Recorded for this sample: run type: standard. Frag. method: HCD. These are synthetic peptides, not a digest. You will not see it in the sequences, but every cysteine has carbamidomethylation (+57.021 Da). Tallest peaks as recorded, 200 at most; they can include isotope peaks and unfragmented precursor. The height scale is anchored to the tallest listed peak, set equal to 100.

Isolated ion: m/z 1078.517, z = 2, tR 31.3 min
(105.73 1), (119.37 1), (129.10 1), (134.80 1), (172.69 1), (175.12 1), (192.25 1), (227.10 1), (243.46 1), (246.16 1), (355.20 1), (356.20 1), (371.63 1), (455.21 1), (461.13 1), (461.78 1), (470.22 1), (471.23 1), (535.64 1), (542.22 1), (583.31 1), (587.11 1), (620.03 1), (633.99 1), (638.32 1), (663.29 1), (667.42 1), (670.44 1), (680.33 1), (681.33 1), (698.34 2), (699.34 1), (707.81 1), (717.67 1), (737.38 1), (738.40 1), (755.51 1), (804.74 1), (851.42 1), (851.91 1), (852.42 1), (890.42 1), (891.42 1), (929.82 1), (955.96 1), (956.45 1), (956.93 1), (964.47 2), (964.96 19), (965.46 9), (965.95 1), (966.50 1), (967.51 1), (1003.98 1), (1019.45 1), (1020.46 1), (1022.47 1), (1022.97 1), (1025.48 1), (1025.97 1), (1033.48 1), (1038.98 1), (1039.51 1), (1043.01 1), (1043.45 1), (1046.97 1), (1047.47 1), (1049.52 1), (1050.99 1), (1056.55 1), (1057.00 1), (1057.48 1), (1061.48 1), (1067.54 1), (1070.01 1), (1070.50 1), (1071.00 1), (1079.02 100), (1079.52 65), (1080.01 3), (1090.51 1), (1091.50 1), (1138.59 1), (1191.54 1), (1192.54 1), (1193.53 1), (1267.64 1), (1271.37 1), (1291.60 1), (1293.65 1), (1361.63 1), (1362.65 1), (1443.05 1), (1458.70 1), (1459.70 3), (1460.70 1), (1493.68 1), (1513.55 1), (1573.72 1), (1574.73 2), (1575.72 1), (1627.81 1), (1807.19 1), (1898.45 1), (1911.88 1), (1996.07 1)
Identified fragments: 175.12 y1 +R, 246.16 y2 +A, 663.29 y5 +CQE, 890.42 y7 +QV, 1019.45 y8 +E, 1090.51 y9 +A, 1191.54 y10 +T, 1361.63 y12 +AV, 1458.70 y13 +P, 1573.72 y14 +D, 851.42 y15++ +K, 964.47 y17++ +PE, 455.21 b4, 583.31 b5 +K, 698.34 b6 +D, 955.96 b17++, 680.33 b6-H2O, 1049.52 b10-NH3, 1070.01 precursor-NH3++, 355.20 int. PEK, 470.22 int. DPEK, 638.32 int. PEKDPA, 356.20 int. PEK iso1, 471.23 int. DPEK iso1, 681.33 b6-H2O iso1, 699.34 b6 iso1, 851.91 y15++ iso1, 852.42 y15++ iso2, 891.42 y7 iso1, 956.45 b17++ iso1
Peptide candidates:
- LDPEKDPAVTAEQVCQEAR [firm]
Chemical formula: C89H146N26O34S | Share of listed intensity explained: 7% | Bond coverage: 12 of 18 | Neutral mass: 2155.019 Da | Order not shown by the fragments: L1-D2, P3-E4, A8-V9, Q13-V14, C15-E17